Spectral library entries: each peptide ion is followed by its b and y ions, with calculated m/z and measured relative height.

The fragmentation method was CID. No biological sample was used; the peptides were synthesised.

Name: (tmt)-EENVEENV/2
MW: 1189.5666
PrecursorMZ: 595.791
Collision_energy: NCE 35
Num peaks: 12
232.129 19 y2
359.213 1 b1
361.172 9 y3
488.255 4 b2
490.214 14 y4
602.298 8 b3
701.367 80 b4
703.326 3 y6
830.409 100 b5
832.368 3 y7
959.452 69 b6
1073.495 11 b7

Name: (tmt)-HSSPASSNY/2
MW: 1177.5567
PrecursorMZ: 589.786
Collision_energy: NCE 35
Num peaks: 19
182.081 2 y1
296.124 6 y2
319.677 1 b4++
355.195 5 b5++
367.229 3 b1
383.156 3 y3
398.711 6 b6++
442.227 8 b7++
454.261 6 b2
470.188 6 y4
499.249 100 b8++
541.293 23 b3
638.346 15 b4
709.383 13 b5
725.310 2 y7
796.415 8 b6
812.342 3 y8
883.447 10 b7
997.490 2 b8

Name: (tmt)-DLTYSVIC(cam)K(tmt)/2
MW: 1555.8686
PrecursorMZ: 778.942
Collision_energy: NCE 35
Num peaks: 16
345.197 84 b1
376.276 39 y1
458.281 47 b2
536.306 96 y2
559.329 60 b3
649.390 94 y3
722.392 41 b4
748.459 41 y4
809.424 63 b5
835.491 100 y5
908.493 56 b6
998.554 83 y6
1021.577 60 b7
1099.602 70 y7
1181.607 14 b8
1212.686 44 y8

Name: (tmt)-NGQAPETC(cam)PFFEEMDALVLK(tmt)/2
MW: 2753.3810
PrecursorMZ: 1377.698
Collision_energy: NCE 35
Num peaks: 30
401.235 15 b2
489.360 46 y2
529.293 58 b3
588.428 70 y3
600.330 100 b4
697.383 23 b5
701.512 35 y4
772.549 90 y5
826.426 96 b6
834.449 6 y12++
887.576 11 y6
914.465 7 y13++
927.473 30 b7
1018.617 15 y7
1078.036 6 y16++
1087.504 83 b8
1113.555 19 y17++
1147.659 43 y8
1177.584 5 y18++
1184.557 6 b9
1276.702 45 y9
1331.625 57 b10
1423.770 48 y10
1478.694 28 b11
1607.736 46 b12
1667.892 89 y12
1736.779 17 b13
1827.922 12 y13
1928.970 14 y14
1982.846 58 b15

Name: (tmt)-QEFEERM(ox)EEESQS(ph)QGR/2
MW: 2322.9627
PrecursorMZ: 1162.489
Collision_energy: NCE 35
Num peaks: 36
358.229 9 b1
360.199 26 y3
487.271 36 b2
527.197 11 y4
634.340 16 b3
638.729 2 y10++
662.806 10 b8++
727.327 1 b9++
742.288 34 y6
763.382 100 b4
781.301 1 y12++
791.848 3 b10++
835.364 3 b11++
845.822 2 y13++
871.331 33 y7
892.425 82 b5
899.394 3 b12++
919.357 6 y14++
982.893 28 b13++
983.878 18 y15++
1000.373 12 y8
1046.922 17 b14++
1048.526 35 b6
1075.433 40 b15++
1129.416 7 y9
1195.562 12 b7
1276.451 3 y10
1324.604 28 b8
1432.552 16 y11
1453.647 36 b9
1561.595 6 y12
1582.689 35 b10
1669.721 2 b11
1797.780 4 b12
1837.706 3 y14
1966.748 2 y15

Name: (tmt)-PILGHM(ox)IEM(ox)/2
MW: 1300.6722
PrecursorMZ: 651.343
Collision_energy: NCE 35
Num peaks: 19
295.096 4 y2
346.641 1 y5++
374.239 7 b5++
408.180 3 y3
431.694 1 y7++
440.307 7 b2
447.757 34 b6++
504.299 27 b7++
553.391 8 b3
555.215 12 y4
568.820 100 b8++
610.413 23 b4
692.274 2 y5
747.471 15 b5
749.296 6 y6
862.380 5 y7
894.507 11 b6
1007.591 12 b7
1136.634 1 b8

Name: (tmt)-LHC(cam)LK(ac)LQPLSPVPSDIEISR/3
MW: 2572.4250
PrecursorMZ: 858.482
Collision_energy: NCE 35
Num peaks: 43
320.676 2 b3++
343.254 3 b1
375.235 1 y3
377.218 1 b4++
458.740 5 y8++
462.270 44 b5++
480.313 4 b2
504.278 4 y4
518.812 29 b6++
556.801 3 y10++
582.842 100 b7++
600.317 9 y11++
617.362 5 y5
631.368 11 b8++
640.344 2 b3
687.910 34 b9++
705.385 64 y13++
731.426 44 b10++
732.389 5 y6
753.428 8 b4
769.415 10 y14++
779.952 1 b11++
819.421 2 y7
825.957 9 y15++
829.487 46 b12++
916.473 46 y8
921.529 1 b14++
923.533 9 b5
979.043 2 b15++
1015.542 3 y9
1035.585 5 b16++
1036.617 17 b6
1100.106 2 b17++
1112.595 83 y10
1116.096 3 y19++
1156.648 4 b18++
1164.676 56 b7
1199.627 36 y11
1312.711 4 y12
1374.813 2 b9
1409.763 41 y13
1461.845 3 b10
1537.822 1 y14

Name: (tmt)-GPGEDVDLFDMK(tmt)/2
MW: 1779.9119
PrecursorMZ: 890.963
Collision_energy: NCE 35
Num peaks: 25
287.192 6 b1
376.276 36 y1
441.266 3 b3
499.265 2 y6++
507.316 100 y2
570.308 15 b4
606.313 3 y8++
622.343 11 y3
670.834 1 y9++
685.335 64 b5
699.345 1 y10++
747.871 8 y11++
769.412 13 y4
784.404 8 b6
899.431 46 b7
997.523 13 y6
1012.515 9 b8
1096.591 40 y7
1159.583 9 b9
1211.618 11 y8
1274.610 95 b10
1340.661 2 y9
1397.682 2 y10
1405.651 17 b11
1494.735 11 y11

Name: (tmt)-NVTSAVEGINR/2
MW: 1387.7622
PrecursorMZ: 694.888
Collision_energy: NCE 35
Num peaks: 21
289.162 2 y2
344.213 41 b1
402.246 3 y3
443.282 31 b2
459.267 95 y4
473.751 1 y9++
523.285 2 y10++
544.329 19 b3
588.310 13 y5
631.361 19 b4
687.378 100 y6
702.398 23 b5
758.416 11 y7
801.467 42 b6
845.448 23 y8
930.509 85 b7
946.495 58 y9
987.531 21 b8
1045.564 27 y10
1100.615 16 b9
1214.658 17 b10